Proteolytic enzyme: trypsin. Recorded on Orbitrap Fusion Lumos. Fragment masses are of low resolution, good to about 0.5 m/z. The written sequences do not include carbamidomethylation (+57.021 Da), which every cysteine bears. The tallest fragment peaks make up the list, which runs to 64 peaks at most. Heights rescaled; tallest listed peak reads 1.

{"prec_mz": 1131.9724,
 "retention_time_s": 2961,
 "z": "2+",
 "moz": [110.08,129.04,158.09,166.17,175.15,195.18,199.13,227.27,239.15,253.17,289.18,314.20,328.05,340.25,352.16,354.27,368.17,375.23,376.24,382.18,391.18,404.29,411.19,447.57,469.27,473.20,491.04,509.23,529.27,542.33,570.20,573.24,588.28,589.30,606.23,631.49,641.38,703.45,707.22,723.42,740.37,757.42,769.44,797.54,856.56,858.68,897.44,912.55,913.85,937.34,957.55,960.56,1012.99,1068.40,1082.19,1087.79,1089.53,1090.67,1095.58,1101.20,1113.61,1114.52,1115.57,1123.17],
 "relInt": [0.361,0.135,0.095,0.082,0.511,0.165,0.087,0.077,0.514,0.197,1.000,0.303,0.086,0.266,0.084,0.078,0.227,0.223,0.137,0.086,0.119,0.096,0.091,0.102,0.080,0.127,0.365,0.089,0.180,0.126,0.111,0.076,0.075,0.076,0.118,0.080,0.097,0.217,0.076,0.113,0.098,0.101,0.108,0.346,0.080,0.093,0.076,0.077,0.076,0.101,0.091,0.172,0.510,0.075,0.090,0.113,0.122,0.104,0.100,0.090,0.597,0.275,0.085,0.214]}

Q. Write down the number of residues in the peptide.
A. 18 amino acid residues.

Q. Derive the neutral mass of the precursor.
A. 2261.930 Da, where the mass equals 2 times (m/z − 1.00728).

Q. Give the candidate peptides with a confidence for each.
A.
#1 HTHDDYQNYEYGYSVSER (very strong, 99%)

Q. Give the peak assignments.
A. {"y1-NH3": 158.09, "y1": 175.15, "b2": 239.15, "b3": 376.24, "y3": 391.18, "b4-H2O": 473.20, "b5-H2O": 588.28, "b5-NH3": 589.30, "b5": 606.23, "y6-NH3": 723.42, "y6": 740.37, "b6": 769.44, "y7": 797.54, "b7": 897.44, "y8": 960.56, "y16 2+": 1012.99, "y9": 1089.53, "y9 iso1": 1090.67, "parent-H2O 2+": 1123.17}